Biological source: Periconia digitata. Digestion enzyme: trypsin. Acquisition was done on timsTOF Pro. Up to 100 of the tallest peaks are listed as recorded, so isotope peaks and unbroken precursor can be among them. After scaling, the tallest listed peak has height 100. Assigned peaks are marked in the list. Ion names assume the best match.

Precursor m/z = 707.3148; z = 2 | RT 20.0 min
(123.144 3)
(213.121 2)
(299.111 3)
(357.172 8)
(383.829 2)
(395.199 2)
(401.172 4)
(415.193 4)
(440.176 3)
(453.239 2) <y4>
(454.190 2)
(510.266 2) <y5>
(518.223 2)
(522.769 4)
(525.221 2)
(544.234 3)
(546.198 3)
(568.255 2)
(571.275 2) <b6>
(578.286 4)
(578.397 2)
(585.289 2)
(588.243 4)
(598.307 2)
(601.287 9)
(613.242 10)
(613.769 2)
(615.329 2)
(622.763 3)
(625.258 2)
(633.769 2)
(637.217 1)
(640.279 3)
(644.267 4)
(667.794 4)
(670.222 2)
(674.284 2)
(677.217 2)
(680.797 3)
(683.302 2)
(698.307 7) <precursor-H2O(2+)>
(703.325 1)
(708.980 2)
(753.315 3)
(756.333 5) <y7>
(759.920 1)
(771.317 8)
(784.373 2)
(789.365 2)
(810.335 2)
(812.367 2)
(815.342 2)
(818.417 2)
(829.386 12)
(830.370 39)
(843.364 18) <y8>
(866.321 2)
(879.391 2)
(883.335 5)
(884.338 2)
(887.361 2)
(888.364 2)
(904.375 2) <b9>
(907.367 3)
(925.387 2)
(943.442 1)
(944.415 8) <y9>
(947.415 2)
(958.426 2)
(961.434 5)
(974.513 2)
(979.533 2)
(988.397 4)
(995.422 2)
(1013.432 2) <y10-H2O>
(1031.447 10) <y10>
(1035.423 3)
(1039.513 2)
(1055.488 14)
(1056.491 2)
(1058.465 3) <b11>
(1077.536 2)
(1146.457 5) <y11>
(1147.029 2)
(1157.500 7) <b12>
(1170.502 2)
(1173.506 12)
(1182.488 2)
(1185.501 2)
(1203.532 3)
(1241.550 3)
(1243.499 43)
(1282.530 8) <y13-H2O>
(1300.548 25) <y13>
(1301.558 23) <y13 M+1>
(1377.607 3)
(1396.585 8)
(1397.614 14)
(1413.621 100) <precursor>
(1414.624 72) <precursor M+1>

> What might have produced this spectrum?
IGPDSTSMDGPVTH
Estimated confidence: 99%
Other possibilities: none in contention

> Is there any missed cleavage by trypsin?
None.

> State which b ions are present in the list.
b6, b9, b11 and b12.